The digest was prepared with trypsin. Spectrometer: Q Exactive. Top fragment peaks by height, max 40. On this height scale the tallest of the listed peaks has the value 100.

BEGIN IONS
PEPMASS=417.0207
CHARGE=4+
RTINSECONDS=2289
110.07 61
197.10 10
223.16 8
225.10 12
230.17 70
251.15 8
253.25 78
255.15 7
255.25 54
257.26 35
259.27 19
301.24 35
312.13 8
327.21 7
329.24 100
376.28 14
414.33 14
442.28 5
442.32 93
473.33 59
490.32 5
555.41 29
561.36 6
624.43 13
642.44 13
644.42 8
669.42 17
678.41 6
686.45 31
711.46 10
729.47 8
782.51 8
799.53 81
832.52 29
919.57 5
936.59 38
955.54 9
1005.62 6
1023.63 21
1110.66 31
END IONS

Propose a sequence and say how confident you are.
(tmt)-VILSSHLGRPK(tmt) (prob. 99%)

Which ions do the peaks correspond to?
110.07 = imm(H), 197.10 = SH-CO internal, 223.16 = HL-CO internal, 225.10 = SH internal, 230.17 = whole tag, 251.15 = HL internal, 301.24 = a1, 312.13 = SSH internal, 327.21 = LGR internal, 329.24 = b1, 376.28 = y1, 414.33 = a2, 442.32 = b2, 473.33 = y2, 555.41 = b3, 624.43 = b4-H2O, 642.44 = b4, 669.42 = y4-NH3, 686.45 = y4, 711.46 = b5-H2O, 729.47 = b5, 782.51 = y5-NH3, 799.53 = y5, 919.57 = y6-NH3, 936.59 = y6, 1005.62 = y7-H2O, 1023.63 = y7, 1110.66 = y8

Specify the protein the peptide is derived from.
Phosphoglycerate kinase (KIW84_073059, A0A9D4VPV1, Pisum sativum), residues 173 to 183 (other genes whose proteins hold it: 6).

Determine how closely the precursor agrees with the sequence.
The deviation from the calculated m/z of 417.0199 is +2.0 ppm.

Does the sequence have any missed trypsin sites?
None were missed.

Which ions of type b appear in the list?
b1, b2, b3, b4 and b5.